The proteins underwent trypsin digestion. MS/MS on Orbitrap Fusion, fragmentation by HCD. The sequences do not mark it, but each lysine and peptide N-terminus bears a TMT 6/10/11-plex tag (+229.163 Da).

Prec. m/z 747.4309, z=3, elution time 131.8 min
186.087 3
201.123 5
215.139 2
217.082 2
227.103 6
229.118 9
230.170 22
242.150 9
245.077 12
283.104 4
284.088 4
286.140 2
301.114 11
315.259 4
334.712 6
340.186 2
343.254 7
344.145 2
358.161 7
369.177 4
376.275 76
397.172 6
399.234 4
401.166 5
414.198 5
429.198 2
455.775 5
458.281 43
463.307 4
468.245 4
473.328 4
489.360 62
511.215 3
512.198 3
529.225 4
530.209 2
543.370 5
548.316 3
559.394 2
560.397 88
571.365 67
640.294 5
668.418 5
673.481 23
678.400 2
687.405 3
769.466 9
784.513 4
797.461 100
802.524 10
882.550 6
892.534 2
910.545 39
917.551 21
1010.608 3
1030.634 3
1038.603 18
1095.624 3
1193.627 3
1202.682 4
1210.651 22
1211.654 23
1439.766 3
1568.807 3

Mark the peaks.
376.275 → y1
489.360 → y2
560.397 → y3
673.481 → y4
802.524 → y5
917.551 → y6
1030.634 → y7
1202.682 → y9
343.254 → b1
458.281 → b2
571.365 → b3
668.418 → b4
797.461 → b5
910.545 → b6
1038.603 → b7
1095.624 → b8
1210.651 → b9
784.513 → y5-H2O
892.534 → b6-H2O
1193.627 → b9-NH3
315.259 → a1
543.370 → a3
769.466 → a5
882.550 → a6
1010.608 → a7
186.087 → internal QG
201.123 → internal DL-CO
217.082 → internal DE-CO
227.103 → internal PE
229.118 → internal DL
242.150 → internal LQ
245.077 → internal DE
286.140 → internal GDI
301.114 → internal QGD
340.186 → internal LPE
344.145 → internal DID
358.161 → internal IDE
401.166 → internal GDID
414.198 → internal LQGD
429.198 → internal DEIA
468.245 → internal PELQ
640.294 → internal PELQGD
230.170 → cleaved tag
1211.654 → b9 isotope

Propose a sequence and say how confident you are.
1. IDLPELQGDIDEIAIK (confident)

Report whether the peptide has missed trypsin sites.
None present.